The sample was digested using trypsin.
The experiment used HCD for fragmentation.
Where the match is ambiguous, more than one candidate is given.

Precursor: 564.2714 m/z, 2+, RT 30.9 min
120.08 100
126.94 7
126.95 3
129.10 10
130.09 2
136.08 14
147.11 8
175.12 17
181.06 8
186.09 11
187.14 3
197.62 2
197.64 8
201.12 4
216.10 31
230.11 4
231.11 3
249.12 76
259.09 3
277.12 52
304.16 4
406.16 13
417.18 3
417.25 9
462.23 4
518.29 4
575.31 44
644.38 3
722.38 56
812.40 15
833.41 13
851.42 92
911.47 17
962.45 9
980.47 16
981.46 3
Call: FEEFGTIER
How sure: 0.99
Modifications: none; Elemental formula: C51H74N12O17; Calculated mass: 1126.5295 Da; Backbone bonds with an ion: 8 of 8; Observed mass: 1126.528 Da
Matched peaks:
120.08 100 immonium F
126.94 7 unknown
126.95 3 unknown
129.10 10 unknown
130.09 2 unknown
136.08 14 unknown
147.11 8 unknown
175.12 17 y1
181.06 8 unknown
186.09 11 unknown
187.14 3 unknown
197.62 2 unknown
197.64 8 unknown
201.12 4 unknown
216.10 31 unknown
230.11 4 unknown
231.11 3 unknown
249.12 76 a2
259.09 3 EE internal
277.12 52 b2
304.16 4 y2
406.16 13 b3
417.18 3 unknown
417.25 9 y3
462.23 4 unknown
518.29 4 y4
575.31 44 y5
644.38 3 unknown
722.38 56 y6
812.40 15 unknown
833.41 13 y7-H2O
851.42 92 y7
911.47 17 unknown
962.45 9 y8-H2O
980.47 16 y8
981.46 3 unknown